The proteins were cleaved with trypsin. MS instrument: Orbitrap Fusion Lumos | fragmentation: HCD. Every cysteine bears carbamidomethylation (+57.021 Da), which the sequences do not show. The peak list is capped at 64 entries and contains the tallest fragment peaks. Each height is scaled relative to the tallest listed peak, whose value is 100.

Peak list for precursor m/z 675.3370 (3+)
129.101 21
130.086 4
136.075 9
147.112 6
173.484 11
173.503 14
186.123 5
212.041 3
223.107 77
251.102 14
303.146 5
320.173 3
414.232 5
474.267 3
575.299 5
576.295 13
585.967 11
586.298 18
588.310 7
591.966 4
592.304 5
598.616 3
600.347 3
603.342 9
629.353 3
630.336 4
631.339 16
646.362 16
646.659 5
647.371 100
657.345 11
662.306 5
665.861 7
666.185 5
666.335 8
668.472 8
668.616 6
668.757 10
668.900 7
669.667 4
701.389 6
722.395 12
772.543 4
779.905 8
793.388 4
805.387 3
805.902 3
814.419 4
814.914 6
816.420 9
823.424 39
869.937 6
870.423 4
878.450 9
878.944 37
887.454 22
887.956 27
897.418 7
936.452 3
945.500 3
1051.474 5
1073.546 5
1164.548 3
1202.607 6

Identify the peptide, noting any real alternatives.
SYQSDLKEEKDINNNVK - 99%

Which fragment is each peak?
129.10 y1-18
130.09 y1-17
136.08 Imm-Y
147.11 y1
223.11 a2
251.10 b2
474.27 y4
588.31 y5
591.97 y15^3
592.30 y15^3 13C
657.35 y11-17^2
662.31 b11^2
669.67 precursor-17^3
701.39 y6
722.40 y12^2
779.91 y13^2
814.42 y14-18^2
814.91 y14-17^2
816.42 y7
823.42 y14^2
878.45 y15-18^2
878.94 y15-17^2
887.45 y15^2
887.96 y15^2 13C
1073.55 y9
1202.61 y10